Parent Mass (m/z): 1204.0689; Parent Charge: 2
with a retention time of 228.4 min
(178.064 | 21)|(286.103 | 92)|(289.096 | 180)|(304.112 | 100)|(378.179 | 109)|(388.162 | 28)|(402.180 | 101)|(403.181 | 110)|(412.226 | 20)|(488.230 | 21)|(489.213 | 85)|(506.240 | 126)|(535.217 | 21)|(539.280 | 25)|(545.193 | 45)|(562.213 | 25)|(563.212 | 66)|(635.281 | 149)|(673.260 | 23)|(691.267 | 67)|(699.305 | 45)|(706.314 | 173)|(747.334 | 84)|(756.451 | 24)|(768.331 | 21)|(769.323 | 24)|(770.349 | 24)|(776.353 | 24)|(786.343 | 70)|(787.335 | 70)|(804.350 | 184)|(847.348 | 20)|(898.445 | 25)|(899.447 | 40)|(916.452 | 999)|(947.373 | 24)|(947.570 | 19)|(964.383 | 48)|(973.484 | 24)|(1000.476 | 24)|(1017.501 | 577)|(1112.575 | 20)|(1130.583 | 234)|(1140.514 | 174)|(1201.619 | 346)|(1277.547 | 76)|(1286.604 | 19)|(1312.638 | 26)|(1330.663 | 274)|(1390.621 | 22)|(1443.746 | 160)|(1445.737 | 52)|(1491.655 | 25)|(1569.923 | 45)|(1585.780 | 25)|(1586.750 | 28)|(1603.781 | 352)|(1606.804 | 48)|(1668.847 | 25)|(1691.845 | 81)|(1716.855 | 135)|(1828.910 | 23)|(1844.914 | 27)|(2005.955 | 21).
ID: SSEVC[Carbamidomethyl]QLC[Carbamidomethyl]LEALTPLAEQC[Carbamidomethyl]AK
How sure: confident, 99%
PTMs: carbamidomethylation on C5, carbamidomethylation on C8 and carbamidomethylation on C19; Molecular formula: C99H167N27O36S3; Monoisotopic mass: 2406.1229 Da; Precursor mass error: +0.1 ppm; Explained intensity: 85%; Species: Homo sapiens; Neutral mass: 2406.123 Da; Order taken from the database: S1-E3, P14-L15, C19-K21
Peaks accounted for: y3 at 378.179, y4 at 506.240, y5 at 635.281, y6 at 706.314, y8 at 916.452, y9 at 1017.501, y10 at 1130.583, y11 at 1201.619, y12 at 1330.663, y13 at 1443.746, y14 at 1603.781, y15 at 1716.855, y16 at 1844.914, b3 at 304.112, b4 at 403.181, b5 at 563.212, b6 at 691.267, b7 at 804.350, b8 at 964.383, b11 at 1277.547, b12 at 1390.621, y4-H2O at 488.230, y4-NH3 at 489.213, y8-H2O at 898.445, y9-NH3 at 1000.476, y10-H2O at 1112.575, y12-H2O at 1312.638, y14-H2O at 1585.780, y14-NH3 at 1586.750, b3-H2O at 286.103, b6-H2O at 673.260, b7-H2O at 786.343, b7-NH3 at 787.335, a5 at 535.217, a7 at 776.353, internal C[Carbamidomethyl]Q at 289.096, internal VC[Carbamidomethyl]Q at 388.162, internal C[Carbamidomethyl]QL at 402.180, internal PLAEQ at 539.280, internal C[Carbamidomethyl]QLC[Carbamidomethyl] at 562.213

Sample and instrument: Species sampled: Homo sapiens. Recorded for this sample: strain: K562; treatment: none (nuclear proteome); extract: nuclear extract, FASP digest; method: label-free, SAX fractionation; fraction: SAX pH 8. Fragmentation was done with HCD.